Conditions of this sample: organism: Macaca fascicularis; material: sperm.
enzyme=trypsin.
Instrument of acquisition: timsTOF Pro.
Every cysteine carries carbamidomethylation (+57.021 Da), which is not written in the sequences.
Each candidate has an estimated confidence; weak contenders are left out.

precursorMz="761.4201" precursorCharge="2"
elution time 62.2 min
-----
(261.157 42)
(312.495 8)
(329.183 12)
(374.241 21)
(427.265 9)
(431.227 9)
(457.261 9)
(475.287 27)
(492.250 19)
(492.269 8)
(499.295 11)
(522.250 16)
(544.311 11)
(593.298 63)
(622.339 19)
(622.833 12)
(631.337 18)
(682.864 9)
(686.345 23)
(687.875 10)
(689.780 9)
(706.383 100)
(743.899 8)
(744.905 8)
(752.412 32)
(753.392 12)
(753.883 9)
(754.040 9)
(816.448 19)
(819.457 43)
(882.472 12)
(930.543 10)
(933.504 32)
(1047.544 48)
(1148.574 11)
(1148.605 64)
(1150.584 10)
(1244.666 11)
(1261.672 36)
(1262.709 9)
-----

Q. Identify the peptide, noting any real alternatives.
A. FLLTNNLLTYGPR
Conf.: 99%

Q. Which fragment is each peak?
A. 261.157: b2 | 329.183: y3 | 374.241: b3 | 475.287: b4 | 492.250: y4 | 593.298: y5 | 622.339: y11-H2O++ | 622.833: y11-NH3++ | 631.337: y11++ | 686.345: b6-NH3 | 687.875: y12++ | 706.383: y6 | 752.412: precursor-H2O++ | 816.448: b7 | 819.457: y7 | 933.504: y8 | 1047.544: y9 | 1148.605: y10 | 1244.666: y11-NH3 | 1261.672: y11

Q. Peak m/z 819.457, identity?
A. m/z: 819.457 | Ion: y7 | Description: the last 7 residues (LLTYGPR), charge 1+

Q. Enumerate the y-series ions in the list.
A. y3, y4, y5, y6, y7, y8, y9, y10, y11 and y12.

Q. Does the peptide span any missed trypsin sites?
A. No.